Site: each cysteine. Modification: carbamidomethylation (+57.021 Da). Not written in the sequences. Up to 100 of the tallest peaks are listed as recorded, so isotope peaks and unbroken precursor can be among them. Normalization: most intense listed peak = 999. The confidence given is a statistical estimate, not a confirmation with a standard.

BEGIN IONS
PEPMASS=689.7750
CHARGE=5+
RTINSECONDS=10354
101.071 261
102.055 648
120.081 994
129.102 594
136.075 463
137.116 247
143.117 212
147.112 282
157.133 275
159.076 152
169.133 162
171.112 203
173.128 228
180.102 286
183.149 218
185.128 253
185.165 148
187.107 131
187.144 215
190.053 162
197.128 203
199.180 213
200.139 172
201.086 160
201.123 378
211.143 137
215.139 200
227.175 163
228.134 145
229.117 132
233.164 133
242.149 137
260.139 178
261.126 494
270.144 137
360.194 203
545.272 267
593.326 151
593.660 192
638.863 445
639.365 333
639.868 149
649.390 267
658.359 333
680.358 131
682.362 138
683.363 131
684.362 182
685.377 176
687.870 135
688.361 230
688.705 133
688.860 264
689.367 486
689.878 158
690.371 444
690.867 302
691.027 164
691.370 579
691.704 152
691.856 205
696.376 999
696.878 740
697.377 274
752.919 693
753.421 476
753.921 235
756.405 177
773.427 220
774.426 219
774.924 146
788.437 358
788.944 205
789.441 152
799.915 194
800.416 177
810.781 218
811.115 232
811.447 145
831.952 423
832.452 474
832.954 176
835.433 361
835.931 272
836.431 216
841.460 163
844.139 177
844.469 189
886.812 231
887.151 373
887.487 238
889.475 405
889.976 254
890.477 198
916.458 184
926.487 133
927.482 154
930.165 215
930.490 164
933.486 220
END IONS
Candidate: IM(+15.99)VANIEEVLQRGEALSALDSKANNLSSLSKK (99%)
Elemental formula: C146H254N42O51S
Backbone bonds with an ion: 15 of 31
Protein: Vesicle-trafficking protein SEC22b (SEC22B, O75396)
Taxon: Homo sapiens
Neutral mass: 3443.839 Da
Stretches of unproven order: I1-M2, A4-N5, E8-V9, L10-E14, S21-L26, S27-K31
Peaks accounted for: 147.11 y1, 649.39 y6, 638.86 y12++, 696.38 y13++, 752.92 y14++, 788.44 y15++, 831.95 y16++, 810.78 y23+++, 886.81 y25+++, 261.13 b2, 360.19 b3, 545.27 b5, 658.36 b6, 799.92 b14++, 835.43 b15++, 129.10 y1-H2O, 687.87 y13-NH3++, 197.13 b2-CH4SO, 926.49 b17-H2O++, 101.07 immonium Q, 102.06 immonium E, 639.37 y12++ M+1, 639.87 y12++ M+2, 696.88 y13++ M+1, 697.38 y13++ M+2, 753.42 y14++ M+1, 753.92 y14++ M+2, 788.94 y15++ M+1, 789.44 y15++ M+2, 800.42 b14++ M+1, 811.12 y23+++ M+1, 811.45 y23+++ M+2, 832.45 y16++ M+1, 832.95 y16++ M+2, 835.93 b15++ M+1, 836.43 b15++ M+2, 887.15 y25+++ M+1, 887.49 y25+++ M+2

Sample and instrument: Material from Homo sapiens was analysed. The sample: material: prostate tissue (FFPE radical prostatectomy); extract: whole cell protein extract, SAX fractionated; method: Super-SILAC spike-in reference, Q Exactive. Digested with trypsin. Fragmentation | HCD.